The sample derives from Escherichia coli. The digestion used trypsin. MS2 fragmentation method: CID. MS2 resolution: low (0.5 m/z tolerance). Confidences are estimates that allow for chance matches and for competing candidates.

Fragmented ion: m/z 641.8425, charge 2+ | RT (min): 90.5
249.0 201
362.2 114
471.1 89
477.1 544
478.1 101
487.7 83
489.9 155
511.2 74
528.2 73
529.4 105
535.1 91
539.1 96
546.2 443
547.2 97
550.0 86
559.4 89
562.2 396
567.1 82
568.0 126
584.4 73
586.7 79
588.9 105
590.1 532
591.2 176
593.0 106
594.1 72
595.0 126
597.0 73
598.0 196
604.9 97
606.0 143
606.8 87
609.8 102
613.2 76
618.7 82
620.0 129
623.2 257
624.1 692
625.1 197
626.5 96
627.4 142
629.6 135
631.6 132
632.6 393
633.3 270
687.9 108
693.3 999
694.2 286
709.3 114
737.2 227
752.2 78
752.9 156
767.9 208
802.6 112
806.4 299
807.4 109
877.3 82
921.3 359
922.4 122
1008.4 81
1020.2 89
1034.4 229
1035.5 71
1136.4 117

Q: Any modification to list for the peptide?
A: Yes. Modification(s): cyclisation to pyroglutamate on the N-terminus.

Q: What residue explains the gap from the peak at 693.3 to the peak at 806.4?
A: The two peaks differ by 113.1; this matches leucine or isoleucine (L/I), residue mass 113.1.

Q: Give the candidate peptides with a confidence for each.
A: [-17.0265]-QHLDIFSALQK
Match probability: 99%
Runners-up: none found

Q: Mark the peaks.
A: 249.0 -> b2, 362.2 -> b3, 477.1 -> b4, 478.1 -> b4 13C, 528.2 -> y5-H2O, 546.2 -> y5, 547.2 -> y5 13C, 586.7 -> y10^2+, 590.1 -> b5, 591.2 -> b5 13C, 632.6 -> precursor-H2O^2+, 693.3 -> y6, 694.2 -> y6 13C, 709.3 -> a6, 737.2 -> b6, 806.4 -> y7, 807.4 -> y7 13C, 877.3 -> b8-H2O, 921.3 -> y8, 922.4 -> y8 13C, 1008.4 -> b9, 1034.4 -> y9, 1035.5 -> y9 13C, 1136.4 -> b10

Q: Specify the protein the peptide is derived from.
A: Uncharacterized HTH-type transcriptional regulator YdfH (ydfH, P0ACM3), residues 183 to 193.

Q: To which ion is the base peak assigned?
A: At m/z 693.3 the ion is y6, which denotes the last 6 residues (FSALQK), charge 1+.